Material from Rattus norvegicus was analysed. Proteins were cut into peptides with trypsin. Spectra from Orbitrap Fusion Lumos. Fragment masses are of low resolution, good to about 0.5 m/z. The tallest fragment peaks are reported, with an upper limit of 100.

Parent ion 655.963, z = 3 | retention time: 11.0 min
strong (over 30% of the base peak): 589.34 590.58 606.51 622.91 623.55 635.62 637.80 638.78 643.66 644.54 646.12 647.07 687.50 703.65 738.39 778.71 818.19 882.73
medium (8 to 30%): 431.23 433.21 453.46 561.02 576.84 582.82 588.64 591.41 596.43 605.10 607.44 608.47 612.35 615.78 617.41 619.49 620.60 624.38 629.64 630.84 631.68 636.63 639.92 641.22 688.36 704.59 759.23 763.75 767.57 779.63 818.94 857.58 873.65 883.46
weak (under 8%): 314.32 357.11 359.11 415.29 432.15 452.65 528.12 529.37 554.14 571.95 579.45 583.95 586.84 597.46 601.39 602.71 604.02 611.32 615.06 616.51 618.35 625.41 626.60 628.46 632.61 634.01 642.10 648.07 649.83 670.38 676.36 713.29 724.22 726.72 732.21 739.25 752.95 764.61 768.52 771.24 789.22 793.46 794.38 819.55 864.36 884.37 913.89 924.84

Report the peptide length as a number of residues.
17 residues in total.

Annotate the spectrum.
{"y(5)": 670.38, "y(10)²⁺": 589.34, "y(11)²⁺ +L": 646.12, "y(12)²⁺ +D": 703.65, "y(13)²⁺ +Q": 767.57, "y(14)²⁺ +T": 818.19, "y(15)²⁺ +E": 882.73, "b(4)": 433.21, "b(6) +QD": 676.36, "y(9)²⁺ or b(5)": 561.02}

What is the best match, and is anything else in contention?
TTETQDLGSEPHPTHC(cam)R, high, 99%

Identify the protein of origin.
Sphingomyelin phosphodiesterase 2 (Smpd2, Q9ET64), residues 396 to 412.

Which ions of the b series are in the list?
b4 and b6.

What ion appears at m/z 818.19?
The ion observed at m/z 818.19 is y(14)²⁺. It represents the last 14 residues (TQDLGSEPHPTHCR), charge 2+.